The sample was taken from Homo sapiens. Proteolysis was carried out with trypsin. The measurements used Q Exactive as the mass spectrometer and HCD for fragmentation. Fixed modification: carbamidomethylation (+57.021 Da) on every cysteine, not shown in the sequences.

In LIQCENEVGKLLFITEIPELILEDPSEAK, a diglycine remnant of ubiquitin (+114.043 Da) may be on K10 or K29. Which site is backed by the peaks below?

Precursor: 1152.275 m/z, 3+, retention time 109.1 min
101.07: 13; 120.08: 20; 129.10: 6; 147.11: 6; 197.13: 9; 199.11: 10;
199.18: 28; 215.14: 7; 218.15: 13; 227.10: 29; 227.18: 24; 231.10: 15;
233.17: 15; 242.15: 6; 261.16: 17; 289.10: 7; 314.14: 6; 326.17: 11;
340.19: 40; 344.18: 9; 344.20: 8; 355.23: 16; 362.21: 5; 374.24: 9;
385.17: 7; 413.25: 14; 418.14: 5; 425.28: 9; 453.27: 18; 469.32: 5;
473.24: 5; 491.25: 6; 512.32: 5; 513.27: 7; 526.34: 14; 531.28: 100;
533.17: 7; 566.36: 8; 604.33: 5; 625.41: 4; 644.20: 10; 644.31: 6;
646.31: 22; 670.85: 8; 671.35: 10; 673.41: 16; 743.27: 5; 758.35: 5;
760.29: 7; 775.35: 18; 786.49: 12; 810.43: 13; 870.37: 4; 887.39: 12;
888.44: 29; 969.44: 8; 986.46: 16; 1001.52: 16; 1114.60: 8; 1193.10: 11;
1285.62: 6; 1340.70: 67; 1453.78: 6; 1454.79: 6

K10 is the modified position, so the peptide reads LIQCENEVGK(+114.04)LLFITEIPELILEDPSEAK. There is a fit between y5+ at 531.28, y6+ at 646.31 and y8+ at 888.44 and K10, and none between y5+ at 531.28, y6+ at 646.31 and y8+ at 888.44 and K29.

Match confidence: almost certain, 99%
Interpreted peaks: 147.11 -> y1+, 218.15 -> y2+, 531.28 -> y5+, 646.31 -> y6+, 775.35 -> y7+, 888.44 -> y8+, 1001.52 -> y9+, 1114.60 -> y10+, 1340.70 -> y12+, 670.85 -> y12++, 1453.78 -> y13+, 227.18 -> b2+, 355.23 -> b3+, 644.31 -> b5+, 758.35 -> b6+, 887.39 -> b7+, 986.46 -> b8+, 1285.62 -> b10+, 129.10 -> y1-H2O+, 513.27 -> y5-H2O+, 870.37 -> b7-NH3+, 969.44 -> b8-NH3+, 199.18 -> a2+, 197.13 -> internal IT-H2O, 199.11 -> internal PE-CO, 215.14 -> internal IT, 227.10 -> internal PE, 231.10 -> internal TE, 233.17 -> internal LF-CO, 242.15 -> internal IQ, 261.16 -> internal LF, 289.10 -> internal QC, 314.14 -> internal PSE, 326.17 -> internal ITE-H2O, 340.19 -> internal EIP, 344.18 -> internal ITE, 344.20 -> internal FIT-H2O, 362.21 -> internal FIT, 374.24 -> internal LLF, 385.17 -> internal PSEA, 413.25 -> internal GK(+114.04)L, 418.14 -> internal QCE, 453.27 -> internal IPEL, 469.32 -> internal K(+114.04)LL, 491.25 -> internal FITE, 512.32 -> internal VGK(+114.04)L, 526.34 -> internal GK(+114.04)LL, 533.17 -> internal CENE, 566.36 -> internal PELIL, 101.07 -> Q immonium, 120.08 -> F immonium, 671.35 -> y12++ isotope, 1454.79 -> y13+ isotope